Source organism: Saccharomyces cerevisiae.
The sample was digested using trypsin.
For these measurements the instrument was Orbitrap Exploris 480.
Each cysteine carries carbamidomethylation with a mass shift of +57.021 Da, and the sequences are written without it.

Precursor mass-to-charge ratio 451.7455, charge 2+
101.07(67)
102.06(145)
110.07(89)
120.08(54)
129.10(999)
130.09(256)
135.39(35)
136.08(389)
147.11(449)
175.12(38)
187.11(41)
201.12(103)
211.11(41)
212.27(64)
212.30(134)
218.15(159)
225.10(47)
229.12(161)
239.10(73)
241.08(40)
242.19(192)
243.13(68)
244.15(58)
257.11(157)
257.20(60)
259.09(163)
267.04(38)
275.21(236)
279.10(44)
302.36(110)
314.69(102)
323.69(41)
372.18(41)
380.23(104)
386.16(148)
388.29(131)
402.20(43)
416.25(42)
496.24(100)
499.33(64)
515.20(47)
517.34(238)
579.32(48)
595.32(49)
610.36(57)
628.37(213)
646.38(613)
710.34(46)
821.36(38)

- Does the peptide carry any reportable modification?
  Yes (formylation on the N-terminus).

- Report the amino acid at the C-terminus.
  Lysine [K].

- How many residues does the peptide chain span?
  7 residues in total.

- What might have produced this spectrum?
  [Formyl]-DIEELKK
Assignment confidence: 0.85

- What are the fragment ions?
  147.11	y1 +K
275.21	y2 +K
388.29	y3 +L
517.34	y4 +E
646.38	y5 +E
323.69	y5(2+)
380.23	y6(2+) +I
257.11	b2 +[Formyl]-DI
386.16	b3 +E
515.20	b4 +E
129.10	y1-H2O
130.09	y1-NH3
257.20	y2-H2O
499.33	y4-H2O
628.37	y5-H2O
314.69	y5-H2O(2+)
239.10	b2-H2O
229.12	a2
241.08	internal-EE-H2O
242.19	internal-LK
243.13	internal-IE
259.09	internal-EE
372.18	internal-IEE
102.06	imm. E

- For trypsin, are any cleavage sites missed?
  The count is 1, after K6.

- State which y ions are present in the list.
  y1, y2, y3, y4, y5 and y6.

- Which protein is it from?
  L-lactate dehydrogenase (cytochrome) (CYB2, P00175), residues 414 to 420.

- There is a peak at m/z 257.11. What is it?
  Identity of m/z 257.11: b2 - the first 2 residues (DI), charge 1+.